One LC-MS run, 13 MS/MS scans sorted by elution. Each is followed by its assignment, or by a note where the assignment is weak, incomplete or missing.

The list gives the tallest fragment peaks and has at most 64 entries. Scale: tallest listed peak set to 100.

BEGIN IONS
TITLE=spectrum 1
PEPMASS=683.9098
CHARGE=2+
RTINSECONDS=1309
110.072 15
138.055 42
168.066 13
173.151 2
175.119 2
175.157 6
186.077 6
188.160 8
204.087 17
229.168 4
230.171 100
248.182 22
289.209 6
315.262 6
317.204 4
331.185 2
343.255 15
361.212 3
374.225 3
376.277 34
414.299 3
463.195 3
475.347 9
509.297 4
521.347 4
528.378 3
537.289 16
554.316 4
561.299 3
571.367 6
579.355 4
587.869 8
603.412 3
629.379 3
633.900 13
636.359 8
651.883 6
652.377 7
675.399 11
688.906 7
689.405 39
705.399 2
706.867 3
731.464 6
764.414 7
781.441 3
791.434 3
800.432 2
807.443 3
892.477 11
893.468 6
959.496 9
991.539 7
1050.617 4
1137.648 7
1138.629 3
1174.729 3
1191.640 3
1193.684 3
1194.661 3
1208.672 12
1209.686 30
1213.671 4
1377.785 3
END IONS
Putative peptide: (+229.16)-SGYVQQVK(+229.16)
P(correct): 99%
Mass error: +2.1 ppm
Share of listed intensity explained: 38%
Protein match: Fumarate hydratase, mitochondrial (FH, P07954)
Residues: 249-256
Peptide ends: one end was not made by the enzyme
Matched peaks: intact tag (230.17), a1 (289.21), b1 (317.20), b2 (374.23), y1 (376.28), y2 (475.35), a3 (509.30), b3 (537.29), y3 (603.41), b4 (636.36), precursor-NH3^2 (675.40), y4 (731.46), b5 (764.41), b6 (892.48), b7 (991.54), y7 (1050.62)

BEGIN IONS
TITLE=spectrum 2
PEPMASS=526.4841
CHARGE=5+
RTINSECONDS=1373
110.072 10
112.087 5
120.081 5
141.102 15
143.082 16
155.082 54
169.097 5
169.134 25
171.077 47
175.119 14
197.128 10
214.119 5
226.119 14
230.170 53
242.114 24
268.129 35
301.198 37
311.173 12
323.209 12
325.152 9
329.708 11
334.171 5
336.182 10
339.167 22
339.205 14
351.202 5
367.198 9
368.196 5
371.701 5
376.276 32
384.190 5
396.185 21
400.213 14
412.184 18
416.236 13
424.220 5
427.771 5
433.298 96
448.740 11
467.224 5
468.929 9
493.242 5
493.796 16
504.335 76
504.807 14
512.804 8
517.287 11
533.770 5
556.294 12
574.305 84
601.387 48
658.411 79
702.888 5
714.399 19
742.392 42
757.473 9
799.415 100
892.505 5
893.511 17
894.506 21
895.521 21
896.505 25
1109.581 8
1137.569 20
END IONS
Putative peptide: (+229.16)-GETGPAGRPGEVGPPGPPGPAGEK(+229.16) at M+2
P(correct): 60%
Matched peaks: R-NH3 immonium (112.09), int GPA (226.12), intact tag (230.17), int VGPP (351.20), y1 (376.28), b2 (416.24), b3 (517.29), b4-H2O (556.29), b4 (574.31), a6 (714.40), b6 (742.39), b7 (799.42), b10 (1109.58)

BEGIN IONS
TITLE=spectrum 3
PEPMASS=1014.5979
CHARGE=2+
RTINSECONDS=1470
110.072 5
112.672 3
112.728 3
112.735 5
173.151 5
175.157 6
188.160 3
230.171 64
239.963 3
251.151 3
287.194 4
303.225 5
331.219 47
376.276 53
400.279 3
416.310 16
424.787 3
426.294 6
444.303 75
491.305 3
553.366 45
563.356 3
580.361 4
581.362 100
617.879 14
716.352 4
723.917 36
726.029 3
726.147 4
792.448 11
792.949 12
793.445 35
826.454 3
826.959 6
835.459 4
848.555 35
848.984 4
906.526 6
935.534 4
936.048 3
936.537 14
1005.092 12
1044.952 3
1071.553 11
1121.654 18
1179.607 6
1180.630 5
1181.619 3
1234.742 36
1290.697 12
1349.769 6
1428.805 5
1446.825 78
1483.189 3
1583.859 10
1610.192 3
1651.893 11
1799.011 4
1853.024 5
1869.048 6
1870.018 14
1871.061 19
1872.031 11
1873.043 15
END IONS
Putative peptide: (+229.16)-TLHPDLGTDK(+229.16)DK(+229.16) at M+1
P(correct): 99%
Share of listed intensity explained: 80%
Protein match: L-lactate dehydrogenase A chain (LDHA, P00338)
Residues: 213-224
Matched peaks: H immonium (110.07), intact tag (230.17), int LH (251.15), a1 (303.23), b1 (331.22), y1 (376.28), a2 (416.31), b2-H2O (426.29), b2 (444.30), y2 (491.31), a3 (553.37), b3-H2O (563.36), b3 (581.36), y7^2 (617.88), y9^2 (723.92), y10^2 (792.45), y10^2 isotope (792.95), b5 (793.45), b11^2 (826.45), b11^2 isotope (826.96), y3 (848.56), y11^2 (848.98), b6 (906.53), precursor-H2O^2 (1005.09), y6 (1121.65), b9 (1179.61), y7 (1234.74), y8 (1349.77), y9-H2O (1428.81), y9 (1446.83), y10 (1583.86), b11 (1651.89)

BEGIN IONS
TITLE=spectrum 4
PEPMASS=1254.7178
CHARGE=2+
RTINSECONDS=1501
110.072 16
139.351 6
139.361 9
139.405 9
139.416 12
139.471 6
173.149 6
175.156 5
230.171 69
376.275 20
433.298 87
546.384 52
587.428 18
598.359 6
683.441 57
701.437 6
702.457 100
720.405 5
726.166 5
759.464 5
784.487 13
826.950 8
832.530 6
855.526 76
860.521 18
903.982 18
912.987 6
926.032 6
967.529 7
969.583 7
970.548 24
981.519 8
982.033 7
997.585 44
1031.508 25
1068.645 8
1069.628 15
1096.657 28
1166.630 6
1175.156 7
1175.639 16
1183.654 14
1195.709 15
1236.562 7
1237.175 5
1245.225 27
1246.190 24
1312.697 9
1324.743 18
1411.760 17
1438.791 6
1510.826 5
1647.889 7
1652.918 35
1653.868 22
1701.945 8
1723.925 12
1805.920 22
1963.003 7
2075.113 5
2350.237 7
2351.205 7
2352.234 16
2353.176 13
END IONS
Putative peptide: (+229.16)-K(+229.16)DGTHVVENVDATHIGK(+229.16) at M+1
P(correct): 99%
Share of listed intensity explained: 76%
Protein match: Coagulation factor XIII A chain (F13A1, P00488)
Residues: 447-463
Matched peaks: H immonium (110.07), intact tag (230.17), y1 (376.28), y2 (433.30), y3 (546.38), b1 (587.43), y4 (683.44), b2 (702.46), b3 (759.46), y5 (784.49), b11^2 (826.95), a4 (832.53), y6 (855.53), b4 (860.52), b13-H2O^2 (903.98), b13^2 (912.99), a5 (969.58), y7 (970.55), b14^2 (981.52), b5 (997.59), a6 (1068.65), y8 (1069.63), b6 (1096.66), y9-NH3 (1166.63), y9 (1183.65), b7 (1195.71), precursor-H2O^2 (1245.23), y10 (1312.70), b8 (1324.74), y11 (1411.76), b9 (1438.79), y12 (1510.83), y13 (1647.89), b11 (1652.92), b12 (1723.93), b15 (2075.11)

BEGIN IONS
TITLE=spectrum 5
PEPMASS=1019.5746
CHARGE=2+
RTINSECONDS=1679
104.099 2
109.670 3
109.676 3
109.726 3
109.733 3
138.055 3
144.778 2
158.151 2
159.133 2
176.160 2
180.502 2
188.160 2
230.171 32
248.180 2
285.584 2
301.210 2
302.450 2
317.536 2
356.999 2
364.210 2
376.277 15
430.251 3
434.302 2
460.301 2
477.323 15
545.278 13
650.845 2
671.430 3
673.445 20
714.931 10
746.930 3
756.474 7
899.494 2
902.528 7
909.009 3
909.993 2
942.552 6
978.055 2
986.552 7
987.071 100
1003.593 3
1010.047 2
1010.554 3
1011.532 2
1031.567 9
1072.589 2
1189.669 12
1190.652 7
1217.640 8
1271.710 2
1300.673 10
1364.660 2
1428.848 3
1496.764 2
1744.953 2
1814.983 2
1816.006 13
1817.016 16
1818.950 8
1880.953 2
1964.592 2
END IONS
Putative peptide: (+229.16)-AEDK(+229.16)EWM(+15.99)PVTK(+229.16) at M+1
P(correct): 99%
Share of listed intensity explained: 63%
Protein match: Small ribosomal subunit protein uS5 (RPS2, P15880)
Residues: 55-65
Matched peaks: intact tag (230.17), b1 (301.21), y1 (376.28), b2 (430.25), y2-NH3 (460.30), y2 (477.32), b3 (545.28), y4 (673.45), y8-CH4SO^2 (714.93), y8^2 (746.93), b4 (902.53), precursor-CH4SO^2 (987.07), precursor-H2O^2 (1010.05), precursor-NH3^2 (1010.55), b5 (1031.57), a6 (1189.67), b6 (1217.64)

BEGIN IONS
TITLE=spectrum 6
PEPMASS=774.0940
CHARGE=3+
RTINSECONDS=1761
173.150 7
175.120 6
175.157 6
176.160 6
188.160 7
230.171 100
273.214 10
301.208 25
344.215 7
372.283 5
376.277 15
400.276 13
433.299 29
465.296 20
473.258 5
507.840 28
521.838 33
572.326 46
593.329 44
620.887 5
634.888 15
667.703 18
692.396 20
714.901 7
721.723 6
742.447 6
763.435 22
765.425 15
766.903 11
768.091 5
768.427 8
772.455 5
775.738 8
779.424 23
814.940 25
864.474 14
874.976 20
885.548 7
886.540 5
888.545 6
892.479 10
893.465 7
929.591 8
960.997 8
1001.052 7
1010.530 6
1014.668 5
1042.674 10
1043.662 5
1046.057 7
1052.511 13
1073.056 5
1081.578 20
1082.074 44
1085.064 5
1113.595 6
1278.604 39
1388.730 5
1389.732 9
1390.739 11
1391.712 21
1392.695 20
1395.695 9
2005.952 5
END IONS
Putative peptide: (+229.16)-AVGDK(+229.16)LPEC(+57.02)EAVC(+57.02)GK(+229.16)
P(correct): 99%
Mass error: +2.9 ppm
Share of listed intensity explained: 63%
Matched peaks: intact tag (230.17), a1 (273.21), b1 (301.21), a2 (372.28), y1 (376.28), b2 (400.28), y2 (433.30), b5^2 (465.30), b6^2 (521.84), b4 (572.33), y3 (593.33), b8^2 (634.89), y4 (692.40), b9^2 (714.90), y5 (763.44), precursor-H2O^3 (768.09), precursor-H2O^3 isotope (768.43), b10^2 (779.42), b11^2 (814.94), b12^2 (864.47), y11^2 (874.98), y6 (892.48), b5 (929.59), y13^2 (961.00), y14^2 (1010.53), a6 (1014.67), b6 (1042.67), y7 (1052.51), y9 (1278.60)

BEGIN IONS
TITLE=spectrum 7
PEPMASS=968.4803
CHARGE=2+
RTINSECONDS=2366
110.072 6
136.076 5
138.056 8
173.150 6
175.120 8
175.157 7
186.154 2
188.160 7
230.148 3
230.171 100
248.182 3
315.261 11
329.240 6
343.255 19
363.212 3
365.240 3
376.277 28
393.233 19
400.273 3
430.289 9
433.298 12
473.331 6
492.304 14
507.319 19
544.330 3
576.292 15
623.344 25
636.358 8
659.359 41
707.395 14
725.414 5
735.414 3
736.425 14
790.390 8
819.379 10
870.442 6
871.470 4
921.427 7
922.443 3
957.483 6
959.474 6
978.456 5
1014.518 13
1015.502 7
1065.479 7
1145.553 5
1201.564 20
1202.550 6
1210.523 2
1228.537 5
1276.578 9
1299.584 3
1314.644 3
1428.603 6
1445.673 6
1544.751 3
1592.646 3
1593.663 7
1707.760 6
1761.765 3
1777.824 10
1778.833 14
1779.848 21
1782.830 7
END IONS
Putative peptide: (+229.16)-LSNDMMGSYAEMK(+229.16) at M+1
P(correct): 99%
Share of listed intensity explained: 52%
Protein match: Apolipoprotein B-100 (APOB, P04114)
Residues: 1738-1750
Matched peaks: Y immonium (136.08), intact tag (230.17), a1 (315.26), b1 (343.26), y1 (376.28), b2 (430.29), y2 (507.32), b3 (544.33), y3 (636.36), b4 (659.36), y4 (707.40), b5 (790.39), y5 (870.44), b6 (921.43), y6 (957.48), precursor-NH3^2 (959.47), b7 (978.46), y7 (1014.52), b8 (1065.48), y8 (1145.55), b9-H2O (1210.52), b9 (1228.54), y9 (1276.58), b10 (1299.58)

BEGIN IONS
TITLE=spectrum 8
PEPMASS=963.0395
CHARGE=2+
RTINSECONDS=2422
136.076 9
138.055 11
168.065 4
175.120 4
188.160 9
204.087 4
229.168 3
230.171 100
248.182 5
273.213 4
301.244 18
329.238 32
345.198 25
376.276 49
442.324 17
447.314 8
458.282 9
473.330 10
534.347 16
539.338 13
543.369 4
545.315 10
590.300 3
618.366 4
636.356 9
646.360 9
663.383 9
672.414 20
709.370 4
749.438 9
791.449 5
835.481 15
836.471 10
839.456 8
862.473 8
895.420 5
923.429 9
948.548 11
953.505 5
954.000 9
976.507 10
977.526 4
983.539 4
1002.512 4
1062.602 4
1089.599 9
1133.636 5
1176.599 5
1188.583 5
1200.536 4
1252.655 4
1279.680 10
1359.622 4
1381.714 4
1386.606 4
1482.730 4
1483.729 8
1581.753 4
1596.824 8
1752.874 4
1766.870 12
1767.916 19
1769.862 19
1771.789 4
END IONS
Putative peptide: (+229.16)-VITEYLNAQESAK(+229.16) at M+1
P(correct): 90%
Share of listed intensity explained: 56%
Protein match: Staphylococcal nuclease domain-containing protein 1 (SND1, Q7KZF4)
Residues: 874-886
Matched peaks: Y immonium (136.08), intact tag (230.17), a1 (301.24), b1 (329.24), y1 (376.28), b2 (442.32), y2 (447.31), y3 (534.35), b3 (543.37), y8^2 (545.32), y4-NH3 (646.36), y4 (663.38), b4 (672.41), y5 (791.45), b5 (835.48), y6 (862.47), b6 (948.55), y7 (976.51), b7 (1062.60), y8 (1089.60), b8 (1133.64), y9 (1252.66), y10 (1381.71)

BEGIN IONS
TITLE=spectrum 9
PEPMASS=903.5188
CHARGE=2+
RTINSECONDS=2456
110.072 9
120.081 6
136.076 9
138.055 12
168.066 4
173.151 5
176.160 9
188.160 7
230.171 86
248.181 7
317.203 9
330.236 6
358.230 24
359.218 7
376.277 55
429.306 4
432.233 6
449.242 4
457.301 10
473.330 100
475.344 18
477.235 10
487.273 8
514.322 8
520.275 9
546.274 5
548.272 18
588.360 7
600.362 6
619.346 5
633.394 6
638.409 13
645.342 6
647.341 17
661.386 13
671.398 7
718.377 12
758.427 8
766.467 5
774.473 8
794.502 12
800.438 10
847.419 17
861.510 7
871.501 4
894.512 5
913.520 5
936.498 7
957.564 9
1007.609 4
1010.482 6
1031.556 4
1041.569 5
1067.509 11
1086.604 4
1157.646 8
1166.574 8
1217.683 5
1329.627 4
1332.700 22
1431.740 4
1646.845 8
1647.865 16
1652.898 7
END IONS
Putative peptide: (+229.16)-QVGFLSLQDDPK(+229.16) at M+1
P(correct): 99%
Share of listed intensity explained: 50%
Protein match: Nebulin (NEB, P20929)
Residues: 1587-1598
Matched peaks: F immonium (120.08), intact tag (230.17), a1 (330.24), b1 (358.23), y1 (376.28), a2 (429.31), b2 (457.30), y2 (473.33), b3 (514.32), y3 (588.36), a4 (633.39), b4 (661.39), b5 (774.47), b6 (861.51), precursor-NH3^2 (894.51), b7-NH3 (957.56), y7 (1031.56), b9 (1217.68), b10 (1332.70)

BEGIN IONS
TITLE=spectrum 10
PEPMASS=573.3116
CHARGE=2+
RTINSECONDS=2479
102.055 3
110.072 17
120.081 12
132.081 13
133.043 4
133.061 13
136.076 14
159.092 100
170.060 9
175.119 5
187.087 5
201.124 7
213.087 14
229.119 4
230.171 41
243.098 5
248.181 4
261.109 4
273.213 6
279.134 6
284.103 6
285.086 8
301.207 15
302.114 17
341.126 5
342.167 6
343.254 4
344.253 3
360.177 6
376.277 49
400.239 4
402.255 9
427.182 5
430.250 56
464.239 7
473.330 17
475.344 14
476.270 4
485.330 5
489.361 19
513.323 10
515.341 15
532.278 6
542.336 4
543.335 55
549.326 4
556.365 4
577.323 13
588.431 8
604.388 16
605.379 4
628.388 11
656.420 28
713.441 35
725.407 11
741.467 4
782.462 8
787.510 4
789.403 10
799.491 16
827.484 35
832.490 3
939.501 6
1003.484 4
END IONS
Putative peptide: (+229.16)-AEILGNWN
P(correct): 99%
Mass error: +0.6 ppm
Share of listed intensity explained: 52%
Protein match: Reticulocalbin-3 (RCN3, Q96D15)
Residues: 300-307
Peptide ends: one end was not made by the enzyme
Matched peaks: E immonium (102.06), y1 (133.06), W immonium (159.09), intact tag (230.17), a1 (273.21), b1 (301.21), y2-NH3 (302.11), a2 (402.26), b2 (430.25), a3 (515.34), b3 (543.34), b4 (656.42), b5 (713.44), a6 (799.49), b6 (827.48)

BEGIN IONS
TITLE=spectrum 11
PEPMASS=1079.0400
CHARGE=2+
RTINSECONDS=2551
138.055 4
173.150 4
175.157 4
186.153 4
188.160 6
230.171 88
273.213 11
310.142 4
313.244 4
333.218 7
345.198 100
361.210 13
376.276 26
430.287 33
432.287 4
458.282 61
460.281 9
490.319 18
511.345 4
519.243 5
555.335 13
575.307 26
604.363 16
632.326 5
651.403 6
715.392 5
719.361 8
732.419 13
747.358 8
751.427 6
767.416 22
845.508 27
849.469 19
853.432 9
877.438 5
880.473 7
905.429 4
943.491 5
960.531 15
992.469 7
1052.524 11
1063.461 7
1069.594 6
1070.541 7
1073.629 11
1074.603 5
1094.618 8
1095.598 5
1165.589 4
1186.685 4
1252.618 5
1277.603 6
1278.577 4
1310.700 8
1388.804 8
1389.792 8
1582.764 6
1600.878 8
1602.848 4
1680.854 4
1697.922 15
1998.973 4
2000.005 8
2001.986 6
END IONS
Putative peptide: (+229.16)-MVDGSWSIGDENFNK(+229.16)
P(correct): 98%
Mass error: +1.9 ppm
Share of listed intensity explained: 34%
Protein match: Collagen alpha-1(XIV) chain (COL14A1, Q05707)
Residues: 1036-1050
Peptide ends: one end was not made by the enzyme
Matched peaks: intact tag (230.17), a1 (333.22), b1 (361.21), y1 (376.28), a2 (432.29), b2 (460.28), y2 (490.32), b3 (575.31), b4 (632.33), b5 (719.36), y4 (751.43), a6 (877.44), y5 (880.47), b6 (905.43), b7 (992.47), y7 (1052.52), precursor-NH3^2 (1070.54), y8 (1165.59), y9 (1252.62), b10 (1277.60), y12 (1582.76)

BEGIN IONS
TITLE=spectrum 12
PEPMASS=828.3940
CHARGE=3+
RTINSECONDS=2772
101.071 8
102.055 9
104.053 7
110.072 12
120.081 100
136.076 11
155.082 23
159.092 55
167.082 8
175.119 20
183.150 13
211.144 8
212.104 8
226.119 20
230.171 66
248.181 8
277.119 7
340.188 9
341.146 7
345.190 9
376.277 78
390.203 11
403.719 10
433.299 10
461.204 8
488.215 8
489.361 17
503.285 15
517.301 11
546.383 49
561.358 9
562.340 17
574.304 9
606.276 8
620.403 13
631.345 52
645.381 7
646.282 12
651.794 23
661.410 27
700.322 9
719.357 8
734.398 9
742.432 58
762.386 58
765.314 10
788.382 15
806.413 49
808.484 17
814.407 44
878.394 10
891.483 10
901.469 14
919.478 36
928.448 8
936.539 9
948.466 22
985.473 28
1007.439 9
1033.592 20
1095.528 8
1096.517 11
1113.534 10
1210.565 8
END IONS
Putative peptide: (+229.16)-C(+57.02)IQMWFDSAQGNPNEEVAR at M+2
P(correct): 99%
Share of listed intensity explained: 42%
Protein match: Folate receptor beta (FOLR2, P14207)
Residues: 203-221
Matched peaks: Q immonium (101.07), E immonium (102.06), M immonium (104.05), F immonium (120.08), W immonium (159.09), y1 (175.12), intact tag (230.17), int PNE (341.15), b1 (390.20), b2 (503.29), b3 (631.35), y6-NH3 (700.32), b4 (762.39), y7 (814.41), y8 (928.45), b5 (948.47), y9 (985.47), b6 (1095.53), y10 (1113.53), b7 (1210.57)

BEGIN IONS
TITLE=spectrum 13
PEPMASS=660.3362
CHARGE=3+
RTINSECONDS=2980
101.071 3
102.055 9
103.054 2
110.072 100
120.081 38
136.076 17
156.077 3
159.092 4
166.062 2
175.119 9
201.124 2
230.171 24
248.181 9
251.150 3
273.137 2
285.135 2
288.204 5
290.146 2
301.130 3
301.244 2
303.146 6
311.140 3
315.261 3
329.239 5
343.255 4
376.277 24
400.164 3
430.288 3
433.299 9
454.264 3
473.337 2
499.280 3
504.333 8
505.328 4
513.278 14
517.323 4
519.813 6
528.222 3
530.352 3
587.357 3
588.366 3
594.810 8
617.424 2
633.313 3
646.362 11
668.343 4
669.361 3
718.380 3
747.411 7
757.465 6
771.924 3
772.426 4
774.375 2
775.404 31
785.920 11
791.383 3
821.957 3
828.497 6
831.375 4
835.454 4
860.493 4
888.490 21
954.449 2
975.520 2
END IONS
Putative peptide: (+229.16)-VTSEELHYFVQNHF
P(correct): 99%
Mass error: +4.0 ppm
Share of listed intensity explained: 66%
Protein match: Cytochrome b-c1 complex subunit 2, mitochondrial (UQCRC2, P22695)
Residues: 200-213
Peptide ends: one end was not made by the enzyme
Matched peaks: Q immonium (101.07), E immonium (102.06), H immonium (110.07), F immonium (120.08), Y immonium (136.08), intact tag (230.17), int LH (251.15), int HY-CO (273.14), y2-H2O (285.14), int HY (301.13), a1 (301.24), y2 (303.15), int YF (311.14), b1 (329.24), y3-NH3 (400.16), b2 (430.29), b7^2 (513.28), b3 (517.32), y4-NH3 (528.22), b8^2 (594.81), b4 (646.36), b9^2 (668.34), a5 (747.41), b5 (775.40), y6 (791.38), a6 (860.49), b6 (888.49), y7 (954.45)

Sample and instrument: Organism(s): Homo sapiens. Recorded for this sample: run type: fraction series; material: synovial tissue; mixed groups: rheumatoid arthritis pools and osteoarthritis pools; extract: high pH reversed-phase peptide fraction. The enzyme used for digestion was trypsin. Fragmentation: HCD; instrument: Q Exactive.